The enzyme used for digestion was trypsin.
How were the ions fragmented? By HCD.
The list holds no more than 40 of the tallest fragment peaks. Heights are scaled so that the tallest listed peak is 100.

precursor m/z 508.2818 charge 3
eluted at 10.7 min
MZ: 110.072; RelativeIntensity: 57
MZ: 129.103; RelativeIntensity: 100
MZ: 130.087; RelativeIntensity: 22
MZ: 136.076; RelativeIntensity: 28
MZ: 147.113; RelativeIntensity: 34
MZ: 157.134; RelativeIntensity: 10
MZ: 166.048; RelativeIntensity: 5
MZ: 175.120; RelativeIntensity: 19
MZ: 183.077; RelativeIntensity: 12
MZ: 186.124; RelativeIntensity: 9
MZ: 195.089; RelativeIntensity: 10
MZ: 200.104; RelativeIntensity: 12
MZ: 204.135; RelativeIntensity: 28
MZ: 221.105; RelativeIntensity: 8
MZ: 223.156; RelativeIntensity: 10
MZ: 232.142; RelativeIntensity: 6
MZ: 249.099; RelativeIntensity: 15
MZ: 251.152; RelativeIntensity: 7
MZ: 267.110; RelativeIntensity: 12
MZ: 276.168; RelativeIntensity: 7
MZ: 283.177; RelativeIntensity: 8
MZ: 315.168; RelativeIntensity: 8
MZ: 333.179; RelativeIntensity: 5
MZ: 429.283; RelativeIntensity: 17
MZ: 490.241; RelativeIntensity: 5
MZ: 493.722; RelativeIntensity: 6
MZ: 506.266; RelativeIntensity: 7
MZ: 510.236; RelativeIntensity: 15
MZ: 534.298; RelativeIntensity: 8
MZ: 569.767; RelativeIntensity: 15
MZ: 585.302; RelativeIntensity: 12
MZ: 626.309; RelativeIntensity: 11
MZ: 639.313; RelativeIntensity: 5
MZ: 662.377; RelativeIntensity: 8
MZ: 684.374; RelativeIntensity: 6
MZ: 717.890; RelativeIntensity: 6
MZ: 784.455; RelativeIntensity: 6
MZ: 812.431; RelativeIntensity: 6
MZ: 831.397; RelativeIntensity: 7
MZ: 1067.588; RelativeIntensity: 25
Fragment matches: y1 +K = 147.113, y4 +PGK = 429.283, y11 = 1067.588, y11²⁺ = 534.298, y14²⁺ +GAK = 662.377, b2 +AQ = 200.104, y1-H2O = 129.103, y1-NH3 = 130.087, y15-NH3²⁺ = 717.890, b2-NH3 = 183.077, int. KPG = 283.177
Proposed peptide: AQGAKPGEGGQLPGKK
Conf.: 90%
Chemical formula: C65H111N21O21; Theoretical neutral mass: 1521.8263 Da; Precursor error: -1.8 ppm; Share of listed intensity explained: 42%; Backbone bonds with an ion: 4 of 15; Termini: one end was not made by the enzyme; Order taken from the database: A1-Q2, G3-K5, P6-L12, P13-K15